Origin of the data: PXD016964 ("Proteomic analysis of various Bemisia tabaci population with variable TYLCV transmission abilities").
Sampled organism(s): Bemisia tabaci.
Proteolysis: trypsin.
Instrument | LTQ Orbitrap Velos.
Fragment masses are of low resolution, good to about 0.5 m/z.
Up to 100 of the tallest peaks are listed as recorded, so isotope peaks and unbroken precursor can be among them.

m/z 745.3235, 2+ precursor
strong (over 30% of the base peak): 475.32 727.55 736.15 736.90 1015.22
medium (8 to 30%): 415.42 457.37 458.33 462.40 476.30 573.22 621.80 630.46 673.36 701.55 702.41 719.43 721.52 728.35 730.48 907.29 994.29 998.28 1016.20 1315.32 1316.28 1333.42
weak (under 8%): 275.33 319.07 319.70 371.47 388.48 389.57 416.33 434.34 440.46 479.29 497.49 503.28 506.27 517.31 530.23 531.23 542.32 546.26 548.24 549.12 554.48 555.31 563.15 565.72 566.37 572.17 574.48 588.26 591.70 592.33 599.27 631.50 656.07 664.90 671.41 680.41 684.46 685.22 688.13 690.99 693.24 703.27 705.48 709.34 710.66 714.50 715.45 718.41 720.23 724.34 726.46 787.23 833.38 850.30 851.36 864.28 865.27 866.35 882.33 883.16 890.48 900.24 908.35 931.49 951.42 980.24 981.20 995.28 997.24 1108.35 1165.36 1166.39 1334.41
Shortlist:
1. SGYGNSGNYDSGRR | high, 99%
Modified residues: none | Mass error: -1.2 ppm | Bonds covered: 5 of 13 | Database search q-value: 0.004 | Neutral mass: 1488.632 Da | Order taken from the database: Y3-Y9, S11-R13
Fragment annotation:
475.32 y4
476.30 y4 isotope
549.12 b6-NH3
572.17 y5-H2O
573.22 y5-NH3
673.36 y12 2+
701.55 y13 2+
736.15 p-H2O 2+
850.30 y7-NH3
851.36 y7-NH3 isotope
882.33 b9-H2O
883.16 b9-NH3
900.24 b9
907.29 y8-NH3
908.35 y8-NH3 isotope
994.29 y9-NH3
995.28 y9-NH3 isotope
997.24 b10-H2O
998.28 b10-NH3
1015.22 b10
1016.20 b10 isotope
1108.35 y10-NH3
1165.36 y11-NH3
1166.39 y11-NH3 isotope
1315.32 b13
1316.28 b13 isotope